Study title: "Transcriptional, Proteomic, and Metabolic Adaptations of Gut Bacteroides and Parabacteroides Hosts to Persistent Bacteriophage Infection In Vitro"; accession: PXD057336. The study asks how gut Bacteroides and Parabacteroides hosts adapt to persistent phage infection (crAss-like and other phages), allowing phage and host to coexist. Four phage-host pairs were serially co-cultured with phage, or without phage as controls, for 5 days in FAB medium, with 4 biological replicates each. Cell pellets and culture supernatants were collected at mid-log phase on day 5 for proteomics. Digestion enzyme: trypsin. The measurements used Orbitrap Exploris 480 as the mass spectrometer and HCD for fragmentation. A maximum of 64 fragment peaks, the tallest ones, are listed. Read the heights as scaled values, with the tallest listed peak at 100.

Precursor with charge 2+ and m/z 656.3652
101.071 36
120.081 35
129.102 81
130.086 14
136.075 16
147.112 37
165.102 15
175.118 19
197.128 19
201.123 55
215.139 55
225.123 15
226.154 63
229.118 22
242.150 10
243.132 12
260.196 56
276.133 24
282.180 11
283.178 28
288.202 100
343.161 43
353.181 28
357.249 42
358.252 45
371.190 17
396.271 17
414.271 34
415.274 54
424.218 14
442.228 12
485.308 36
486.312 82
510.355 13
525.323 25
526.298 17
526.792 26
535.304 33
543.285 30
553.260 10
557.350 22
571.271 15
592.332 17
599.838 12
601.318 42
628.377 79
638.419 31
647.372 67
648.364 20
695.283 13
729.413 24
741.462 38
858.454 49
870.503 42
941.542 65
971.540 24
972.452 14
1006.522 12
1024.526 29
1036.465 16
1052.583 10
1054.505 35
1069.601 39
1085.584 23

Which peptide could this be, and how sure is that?
1) EIQAELPKDLR | high, 99%

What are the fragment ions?
m/z 288.202: y2
m/z 628.377: y5
m/z 647.372: precursor-H2O^2+
m/z 941.542: y8
m/z 215.139: a2
m/z 870.503: y7
m/z 1069.601: y9
m/z 741.462: y6
m/z 101.071: Imm-Q
m/z 535.304: y9^2+
m/z 1024.526: b9
m/z 353.181: b3-H2O
m/z 526.792: y9-NH3^2+
m/z 175.118: y1
m/z 371.190: b3
m/z 526.298: y9-H2O^2+
m/z 571.271: b5
m/z 225.123: b2-H2O
m/z 424.218: b4-H2O
m/z 1006.522: b9-H2O
m/z 243.132: b2
m/z 442.228: b4
m/z 553.260: b5-H2O
m/z 1052.583: y9-NH3
Probably mixed in: DLNIEKPEDLK (2+, m/z 657.35): y1 147.112, b2 229.118, y2 260.196, b3 343.161, y5 601.318, y6 729.413, y7 858.454, y8 971.540, b9 1054.505, y9 1085.584